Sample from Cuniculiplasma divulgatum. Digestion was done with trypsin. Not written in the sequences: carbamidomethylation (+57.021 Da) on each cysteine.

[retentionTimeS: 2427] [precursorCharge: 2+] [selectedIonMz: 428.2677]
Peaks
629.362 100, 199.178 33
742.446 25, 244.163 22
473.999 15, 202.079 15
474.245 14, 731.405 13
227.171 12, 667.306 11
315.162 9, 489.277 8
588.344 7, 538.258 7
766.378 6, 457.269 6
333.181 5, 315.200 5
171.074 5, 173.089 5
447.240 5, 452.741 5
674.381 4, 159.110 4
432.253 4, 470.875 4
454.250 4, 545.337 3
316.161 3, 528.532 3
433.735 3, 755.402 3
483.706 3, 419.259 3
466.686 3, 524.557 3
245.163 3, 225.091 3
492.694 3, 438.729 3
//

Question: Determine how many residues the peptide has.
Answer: Residues: 8.

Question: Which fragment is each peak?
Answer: 629.362 y6+; 199.178 a2+; 742.446 y7+; 244.163 y2+; 202.079 internal-SN; 227.171 b2+; 315.162 internal-ISN; 315.200 y3+; 419.259 parent-H2O++

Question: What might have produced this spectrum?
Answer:
#1 IISNLAPK (0.85)

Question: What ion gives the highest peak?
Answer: Assignment for m/z 629.362: y6+, i.e. the last 6 residues (SNLAPK), charge 1+.

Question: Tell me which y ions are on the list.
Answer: y2, y3, y6 and y7.

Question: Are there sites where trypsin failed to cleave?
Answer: Missed cleavages: none.

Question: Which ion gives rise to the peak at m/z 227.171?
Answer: That peak, m/z 227.171, is b2+: the first 2 residues (II), charge 1+.